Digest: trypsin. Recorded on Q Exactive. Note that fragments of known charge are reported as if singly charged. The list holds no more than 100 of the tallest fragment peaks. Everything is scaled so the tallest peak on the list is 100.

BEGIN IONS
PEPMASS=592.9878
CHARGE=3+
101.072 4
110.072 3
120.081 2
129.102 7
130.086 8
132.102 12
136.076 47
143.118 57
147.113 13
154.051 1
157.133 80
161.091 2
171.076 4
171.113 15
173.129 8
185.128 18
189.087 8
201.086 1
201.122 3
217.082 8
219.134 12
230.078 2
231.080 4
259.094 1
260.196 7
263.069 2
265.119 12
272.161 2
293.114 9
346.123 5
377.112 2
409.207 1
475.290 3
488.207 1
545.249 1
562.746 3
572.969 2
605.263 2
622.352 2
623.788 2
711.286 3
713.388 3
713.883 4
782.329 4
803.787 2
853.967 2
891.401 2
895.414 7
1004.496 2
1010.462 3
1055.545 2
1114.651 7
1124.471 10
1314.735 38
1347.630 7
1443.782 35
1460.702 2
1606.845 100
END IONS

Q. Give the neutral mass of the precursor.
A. The m/z less the proton mass (1.00728), all multiplied by 3, is 1775.942 Da.

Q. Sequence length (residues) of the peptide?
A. Peptide length = 15 residues.

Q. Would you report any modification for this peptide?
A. None to report.

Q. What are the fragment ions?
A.
  147.113 y1 +K
  260.196 y2 +I
  475.290 y4 +SQ
  1114.651 y9
  622.352 y10 2+ +E
  1314.735 y11 +A
  1443.782 y12 +E
  1606.845 y13 +Y
  171.113 b2 +AV
  129.102 y1-H2O
  130.086 y1-NH3
  713.388 y12-H2O 2+
  713.883 y12-NH3 2+
  143.118 a2
  201.086 internal EA
  265.119 internal YE-CO
  293.114 internal YE
  101.072 imm Q
  136.076 imm Y

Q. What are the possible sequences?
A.
- AVYEAELRELQSQIK | 99%

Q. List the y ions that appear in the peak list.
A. y1, y2, y4, y9, y10, y11, y12 and y13.

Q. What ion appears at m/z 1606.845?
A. The ion y13 gives the peak at m/z 1606.845; it corresponds to the last 13 residues (YEAELRELQSQIK), charge 1+.